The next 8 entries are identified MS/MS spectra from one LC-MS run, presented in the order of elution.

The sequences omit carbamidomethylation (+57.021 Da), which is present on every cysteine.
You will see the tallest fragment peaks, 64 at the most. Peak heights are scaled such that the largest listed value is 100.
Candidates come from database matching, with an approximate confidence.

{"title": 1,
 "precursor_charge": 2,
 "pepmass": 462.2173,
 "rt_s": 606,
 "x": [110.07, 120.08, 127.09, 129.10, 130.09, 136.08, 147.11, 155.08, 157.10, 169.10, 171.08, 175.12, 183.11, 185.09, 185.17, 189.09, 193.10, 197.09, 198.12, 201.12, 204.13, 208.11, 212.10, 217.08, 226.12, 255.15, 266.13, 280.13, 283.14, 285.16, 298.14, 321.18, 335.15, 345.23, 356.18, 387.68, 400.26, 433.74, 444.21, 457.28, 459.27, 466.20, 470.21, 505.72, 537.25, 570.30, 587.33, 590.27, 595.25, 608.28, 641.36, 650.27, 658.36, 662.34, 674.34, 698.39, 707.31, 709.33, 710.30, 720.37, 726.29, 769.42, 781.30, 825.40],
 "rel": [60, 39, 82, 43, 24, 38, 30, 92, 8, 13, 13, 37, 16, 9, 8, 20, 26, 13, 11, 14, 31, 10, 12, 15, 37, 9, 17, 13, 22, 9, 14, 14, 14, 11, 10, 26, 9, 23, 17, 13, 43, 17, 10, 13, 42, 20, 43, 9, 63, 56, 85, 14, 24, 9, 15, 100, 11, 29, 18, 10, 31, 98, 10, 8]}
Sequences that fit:
1) [Acetyl]-ATTATCTR, highly likely
Precursor mass error: +2.4 ppm | Intensity explained: 12% | Source protein: Calcium/calmodulin-dependent protein kinase type II subunit gamma (Camk2g, Q923T9) | Residues: 2-9 | Protein's organism: Mus musculus | Measured neutral mass: 922.420 Da
Fragment annotation: 175.12 (y1), 197.09 (b2-H2O), 298.14 (b3-H2O), 537.25 (y4), 590.27 (y5-H2O), 608.28 (y5), 709.33 (y6)
Further peaks fit a co-eluting peptide: GPAGPSGPVGK [z=2] - 147.11 (y1), 155.08 (b2), 204.13 (y2), 226.12 (b3), 283.14 (b4), 400.26 (y4), 457.28 (y5), 641.36 (y7), 698.39 (y8), 720.37 (b9), 769.42 (y9)

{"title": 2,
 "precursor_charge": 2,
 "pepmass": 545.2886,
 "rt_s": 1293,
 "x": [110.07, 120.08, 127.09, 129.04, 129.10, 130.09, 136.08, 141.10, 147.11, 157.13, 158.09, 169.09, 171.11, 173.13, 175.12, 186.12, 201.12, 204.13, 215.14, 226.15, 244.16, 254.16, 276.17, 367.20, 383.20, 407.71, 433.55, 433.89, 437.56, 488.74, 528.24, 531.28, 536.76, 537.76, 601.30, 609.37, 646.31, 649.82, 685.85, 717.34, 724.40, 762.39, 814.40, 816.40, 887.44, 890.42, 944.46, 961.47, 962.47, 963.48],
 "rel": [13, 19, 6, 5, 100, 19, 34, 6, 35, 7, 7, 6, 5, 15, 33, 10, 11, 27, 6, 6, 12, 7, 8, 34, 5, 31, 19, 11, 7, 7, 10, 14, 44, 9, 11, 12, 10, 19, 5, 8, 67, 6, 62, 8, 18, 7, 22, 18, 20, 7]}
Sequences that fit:
1) KFPADAGLDR, almost certain
Precursor mass error: +1.1 ppm | Intensity explained: 33% | Source protein: Interferon-activable protein 205-A (Ifi205a, Q8CGE8) | Residues: 55-64 | Protein's organism: Mus musculus | Measured neutral mass: 1088.563 Da
Fragment annotation: 120.08 (imm F), 158.09 (y1-NH3), 175.12 (y1), 276.17 (b2), 407.71 (y8^2+), 531.28 (y5), 536.76 (parent-NH3^2+), 646.31 (y6), 717.34 (y7), 814.40 (y8), 944.46 (y9-NH3), 961.47 (y9), 962.47 (y9 13C)

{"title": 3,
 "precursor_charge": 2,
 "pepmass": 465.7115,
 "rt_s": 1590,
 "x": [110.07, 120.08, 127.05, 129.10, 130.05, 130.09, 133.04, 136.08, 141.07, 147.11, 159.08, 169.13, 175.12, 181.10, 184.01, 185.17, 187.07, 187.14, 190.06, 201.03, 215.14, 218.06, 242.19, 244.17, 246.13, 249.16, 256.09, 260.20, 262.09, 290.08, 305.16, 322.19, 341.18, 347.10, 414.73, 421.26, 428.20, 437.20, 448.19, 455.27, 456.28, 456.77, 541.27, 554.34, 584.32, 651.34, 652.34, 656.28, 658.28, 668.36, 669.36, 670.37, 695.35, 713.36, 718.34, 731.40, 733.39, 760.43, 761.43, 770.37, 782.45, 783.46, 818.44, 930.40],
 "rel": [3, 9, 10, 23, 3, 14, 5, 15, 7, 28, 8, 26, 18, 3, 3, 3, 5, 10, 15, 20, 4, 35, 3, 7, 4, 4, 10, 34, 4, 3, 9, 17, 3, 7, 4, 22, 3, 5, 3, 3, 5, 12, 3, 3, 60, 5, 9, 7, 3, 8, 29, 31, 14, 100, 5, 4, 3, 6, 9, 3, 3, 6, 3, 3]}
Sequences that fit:
1) GCEYVFR, almost certain
Precursor mass error: +2.0 ppm | Intensity explained: 46% | Source protein: Titin (Ttn, A2ASS6) | Residues: 19460-19466 | Protein's organism: Mus musculus | Measured neutral mass: 929.408 Da
Fragment annotation: 120.08 (imm F), 133.04 (imm C(cam)), 136.08 (imm Y), 175.12 (y1), 190.06 (a2), 218.06 (b2), 262.09 (CE-CO internal), 290.08 (CE internal), 305.16 (y2-NH3), 322.19 (y2), 347.10 (b3), 421.26 (y3), 428.20 (y6-H2O^2+), 437.20 (y6^2+), 584.32 (y4), 695.35 (y5-H2O), 713.36 (y5)

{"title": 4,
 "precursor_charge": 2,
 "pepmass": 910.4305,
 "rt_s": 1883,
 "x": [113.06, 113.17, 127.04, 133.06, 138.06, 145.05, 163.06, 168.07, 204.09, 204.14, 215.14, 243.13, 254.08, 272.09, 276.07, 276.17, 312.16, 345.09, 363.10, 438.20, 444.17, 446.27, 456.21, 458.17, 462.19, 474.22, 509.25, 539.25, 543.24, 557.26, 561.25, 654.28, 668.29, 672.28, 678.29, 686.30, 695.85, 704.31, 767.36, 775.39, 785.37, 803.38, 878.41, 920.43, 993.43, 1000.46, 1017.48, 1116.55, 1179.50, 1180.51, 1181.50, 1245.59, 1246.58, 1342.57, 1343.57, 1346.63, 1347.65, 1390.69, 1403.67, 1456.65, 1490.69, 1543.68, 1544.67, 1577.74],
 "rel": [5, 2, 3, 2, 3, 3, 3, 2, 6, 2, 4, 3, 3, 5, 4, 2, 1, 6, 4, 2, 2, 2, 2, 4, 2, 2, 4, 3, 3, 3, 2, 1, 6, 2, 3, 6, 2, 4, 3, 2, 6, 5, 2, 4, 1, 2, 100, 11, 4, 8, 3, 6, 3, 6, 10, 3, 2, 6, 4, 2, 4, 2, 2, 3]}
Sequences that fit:
1) ELSSGTEVPGCQEGLTR, almost certain
Precursor mass error: +2.6 ppm | Intensity explained: 57% | Source protein: E3 ubiquitin-protein ligase BRE1B (Rnf40, Q3U319) | Residues: 117-133 | Protein's organism: Mus musculus | Measured neutral mass: 1818.846 Da
Fragment annotation: 215.14 (a2), 243.13 (b2), 276.17 (y2), 312.16 (b3-H2O), 446.27 (y4), 456.21 (b5-H2O), 474.22 (b5), 509.25 (y9^2+), 557.26 (b6-H2O), 686.30 (b7-H2O), 704.31 (b7), 775.39 (a8), 785.37 (b8-H2O), 803.38 (b8), 920.43 (y8), 1000.46 (y9-NH3), 1017.48 (y9), 1116.55 (y10), 1245.59 (y11), 1346.63 (y12), 1403.67 (y13), 1490.69 (y14), 1577.74 (y15)
Further peaks fit a co-eluting peptide: DCSIYGEDTVTDEEGK [z=2] - 204.14 (y2), 276.07 (b2), 363.10 (b3), 678.29 (y6), 878.41 (y8), 993.43 (y9), 1179.50 (y11), 1342.57 (y12)

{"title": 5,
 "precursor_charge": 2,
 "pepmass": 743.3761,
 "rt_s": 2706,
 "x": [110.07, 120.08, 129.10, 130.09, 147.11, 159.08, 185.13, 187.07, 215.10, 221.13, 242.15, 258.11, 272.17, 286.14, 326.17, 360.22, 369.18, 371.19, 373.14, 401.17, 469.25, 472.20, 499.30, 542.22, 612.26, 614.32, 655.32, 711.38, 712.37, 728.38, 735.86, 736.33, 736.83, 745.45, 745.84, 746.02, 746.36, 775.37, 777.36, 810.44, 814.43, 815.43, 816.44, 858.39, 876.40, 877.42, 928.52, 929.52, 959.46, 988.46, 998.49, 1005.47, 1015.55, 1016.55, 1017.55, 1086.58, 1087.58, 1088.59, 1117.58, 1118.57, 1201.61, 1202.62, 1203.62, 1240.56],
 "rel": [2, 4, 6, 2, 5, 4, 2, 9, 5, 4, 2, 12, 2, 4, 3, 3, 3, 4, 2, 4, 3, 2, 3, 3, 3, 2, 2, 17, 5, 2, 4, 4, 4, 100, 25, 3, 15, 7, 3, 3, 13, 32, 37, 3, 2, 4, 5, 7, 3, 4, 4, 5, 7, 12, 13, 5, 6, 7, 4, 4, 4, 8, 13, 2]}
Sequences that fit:
1) ADVDASLPEVEGGVK, highly likely
Precursor mass error: +1.2 ppm | Intensity explained: 11% | Source protein: AHNAK nucleoprotein (Ahnak, E9Q616) | Residues: 1462-1476 | Protein's organism: Mus musculus | Measured neutral mass: 1484.738 Da
Fragment annotation: 129.10 (y1-H2O), 130.09 (y1-NH3), 147.11 (y1), 159.08 (a2), 187.07 (b2), 286.14 (b3), 360.22 (y4), 401.17 (b4), 472.20 (b5), 814.43 (y8)

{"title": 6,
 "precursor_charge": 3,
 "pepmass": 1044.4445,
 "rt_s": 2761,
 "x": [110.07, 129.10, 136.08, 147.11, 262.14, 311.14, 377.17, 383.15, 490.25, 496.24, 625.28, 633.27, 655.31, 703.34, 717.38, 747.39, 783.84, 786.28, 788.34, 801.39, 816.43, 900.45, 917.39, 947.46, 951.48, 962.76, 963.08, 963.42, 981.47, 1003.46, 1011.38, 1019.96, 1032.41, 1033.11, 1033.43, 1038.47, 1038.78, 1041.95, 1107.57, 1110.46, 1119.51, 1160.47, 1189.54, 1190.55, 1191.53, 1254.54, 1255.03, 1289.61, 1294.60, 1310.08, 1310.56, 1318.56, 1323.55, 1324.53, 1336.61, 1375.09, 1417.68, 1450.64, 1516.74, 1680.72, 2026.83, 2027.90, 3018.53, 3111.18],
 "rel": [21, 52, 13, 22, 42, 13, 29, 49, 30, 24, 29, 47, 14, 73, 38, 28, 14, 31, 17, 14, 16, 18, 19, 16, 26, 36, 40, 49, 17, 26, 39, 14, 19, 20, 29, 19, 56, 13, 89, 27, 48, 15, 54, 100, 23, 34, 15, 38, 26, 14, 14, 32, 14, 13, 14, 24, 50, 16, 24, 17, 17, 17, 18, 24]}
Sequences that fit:
1) MNHLEYEDQYKDDNFGEGNDGGILDDK, almost certain
Precursor mass error: +0.6 ppm | Intensity explained: 40% | Source protein: Double-strand-break repair protein rad21 homolog (Rad21, Q61550) | Residues: 206-232 | Protein's organism: Mus musculus | Measured neutral mass: 3130.312 Da
Fragment annotation: 110.07 (imm H), 129.10 (y1-H2O), 136.08 (imm Y), 147.11 (y1), 262.14 (y2), 377.17 (y3), 383.15 (b3), 490.25 (y4), 496.24 (b4), 625.28 (b5), 717.38 (y7), 783.84 (b12^2+), 788.34 (b6), 917.39 (b7), 962.76 (y25^3+), 1003.46 (y10), 1032.41 (b8), 1038.78 (parent-NH3^3+), 1041.95 (y19-NH3^2+), 1160.47 (b9), 1189.54 (y12), 1318.56 (y23^2+), 1323.55 (b10), 1336.61 (y13), 1375.09 (y24^2+), 1450.64 (y14), 1680.72 (y16)

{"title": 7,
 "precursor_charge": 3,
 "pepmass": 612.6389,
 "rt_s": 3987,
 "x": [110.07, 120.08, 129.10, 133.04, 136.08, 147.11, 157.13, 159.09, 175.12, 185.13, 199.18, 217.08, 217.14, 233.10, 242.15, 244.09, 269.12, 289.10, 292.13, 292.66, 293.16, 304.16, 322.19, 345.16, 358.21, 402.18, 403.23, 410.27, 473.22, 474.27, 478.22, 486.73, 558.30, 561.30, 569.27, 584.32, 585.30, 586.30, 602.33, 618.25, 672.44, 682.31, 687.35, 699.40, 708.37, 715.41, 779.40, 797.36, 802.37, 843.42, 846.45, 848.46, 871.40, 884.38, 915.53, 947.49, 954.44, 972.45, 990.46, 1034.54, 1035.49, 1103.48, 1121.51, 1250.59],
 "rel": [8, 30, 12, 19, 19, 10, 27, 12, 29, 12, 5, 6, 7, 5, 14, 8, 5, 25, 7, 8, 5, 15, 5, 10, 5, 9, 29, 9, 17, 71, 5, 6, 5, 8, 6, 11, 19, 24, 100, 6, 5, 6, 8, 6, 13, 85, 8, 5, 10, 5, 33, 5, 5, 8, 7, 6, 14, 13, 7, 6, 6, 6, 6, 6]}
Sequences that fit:
1) ALCQITDSTMLQAVER, almost certain
Precursor mass error: +1.7 ppm | Intensity explained: 71% | Source protein: Coatomer subunit gamma-1 (Copg1, Q9QZE5) | Residues: 127-142 | Protein's organism: Mus musculus | Measured neutral mass: 1834.895 Da
Fragment annotation: 133.04 (imm C(cam)), 157.13 (a2), 175.12 (y1), 185.13 (b2), 217.08 (TD internal), 233.10 (TM internal), 242.15 (QI internal), 289.10 (CQ internal), 292.66 (y5-H2O^2+), 304.16 (y2), 345.16 (b3), 358.21 (y6^2+), 402.18 (LCQ internal), 403.23 (y3), 473.22 (b4), 474.27 (y4), 569.27 (b5-NH3), 584.32 (y5-H2O), 585.30 (y5-NH3), 586.30 (b5), 602.33 (y5), 687.35 (b6), 715.41 (y6), 802.37 (b7), 846.45 (y7), 871.40 (b8-H2O), 947.49 (y8), 972.45 (b9-H2O), 990.46 (b9), 1034.54 (y9), 1103.48 (b10-H2O), 1121.51 (b10), 1250.59 (y11)

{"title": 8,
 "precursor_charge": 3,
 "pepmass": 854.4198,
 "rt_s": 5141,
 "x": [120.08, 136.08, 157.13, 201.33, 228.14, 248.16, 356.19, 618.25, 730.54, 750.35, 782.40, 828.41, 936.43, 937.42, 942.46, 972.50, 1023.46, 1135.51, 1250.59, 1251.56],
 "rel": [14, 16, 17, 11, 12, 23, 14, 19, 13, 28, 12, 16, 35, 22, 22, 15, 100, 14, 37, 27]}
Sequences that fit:
1) ALSEGCPLLEQLNISWCDQVTK, highly likely
Precursor mass error: +2.9 ppm | Intensity explained: 65% | Source protein: F-box/LRR-repeat protein 20 (Fbxl20, Q9CZV8) | Residues: 163-184 | Protein's organism: Mus musculus | Measured neutral mass: 2560.238 Da
Fragment annotation: 157.13 (a2), 228.14 (LN internal), 248.16 (y2), 618.25 (b6), 750.35 (y6), 828.41 (b8), 936.43 (y7), 972.50 (y16^2+), 1023.46 (y8), 1250.59 (y10)

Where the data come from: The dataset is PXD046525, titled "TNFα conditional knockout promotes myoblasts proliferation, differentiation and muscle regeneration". The specimen is from Mus musculus. Recorded for this sample: material: primary myoblasts; genotype: floxed control (Tnf flox); time: 2 days differentiation; extract: nuclear protein fraction. Protease used: trypsin. MS instrument: Orbitrap Exploris 480 | fragmentation: HCD.